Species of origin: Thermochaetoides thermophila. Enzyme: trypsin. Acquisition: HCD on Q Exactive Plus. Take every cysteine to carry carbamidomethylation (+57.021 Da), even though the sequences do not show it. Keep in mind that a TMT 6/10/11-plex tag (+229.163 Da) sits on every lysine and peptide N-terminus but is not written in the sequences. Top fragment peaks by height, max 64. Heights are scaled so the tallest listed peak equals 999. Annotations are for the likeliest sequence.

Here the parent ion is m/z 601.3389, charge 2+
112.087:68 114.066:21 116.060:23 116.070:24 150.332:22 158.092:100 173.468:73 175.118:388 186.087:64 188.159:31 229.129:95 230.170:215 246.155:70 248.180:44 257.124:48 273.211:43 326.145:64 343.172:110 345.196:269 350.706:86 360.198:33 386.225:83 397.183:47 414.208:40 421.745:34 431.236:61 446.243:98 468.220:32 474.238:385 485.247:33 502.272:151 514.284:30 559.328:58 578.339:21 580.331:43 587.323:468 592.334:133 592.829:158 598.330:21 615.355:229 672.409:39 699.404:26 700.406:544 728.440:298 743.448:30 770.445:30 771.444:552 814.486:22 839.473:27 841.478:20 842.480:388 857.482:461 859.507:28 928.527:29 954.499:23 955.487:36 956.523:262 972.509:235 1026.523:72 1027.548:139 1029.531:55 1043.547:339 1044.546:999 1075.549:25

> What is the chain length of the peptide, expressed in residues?
The peptide has 9 residues.

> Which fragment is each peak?
771.44: b5, 700.41: b4, 587.32: b3, 857.48: y8, 175.12: y1, 842.48: b6, 474.24: b2, 728.44: y7, 345.20: b1, 956.52: b7, 615.36: y6, 230.17: tag ion, 592.83: precursor-NH3^2, 502.27: y5, 592.33: precursor-H2O^2, 343.17: y3-NH3, 158.09: y1-NH3, 446.24: a2, 229.13: y2-NH3, 246.16: y2, 112.09: R-NH3 immonium, 186.09: internal AN, 431.24: y4, 559.33: a3, 257.12: internal AAN, 414.21: y4-NH3, 672.41: a4, 360.20: y3, 485.25: y5-NH3, 743.45: a5, 928.53: a7, 839.47: y8-H2O, 814.49: a6, 598.33: y6-NH3

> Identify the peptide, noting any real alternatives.
  DEILAANAR (99%)

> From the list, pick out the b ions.
b1, b2, b3, b4, b5, b6 and b7.

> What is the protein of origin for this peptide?
glutamate-5-semialdehyde dehydrogenase (CTHT_0051500, G0SDE5, Chaetomium thermophilum), residues 46 to 54.

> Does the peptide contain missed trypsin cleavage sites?
No, none.

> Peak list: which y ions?
y1, y2, y3, y4, y5, y6, y7 and y8.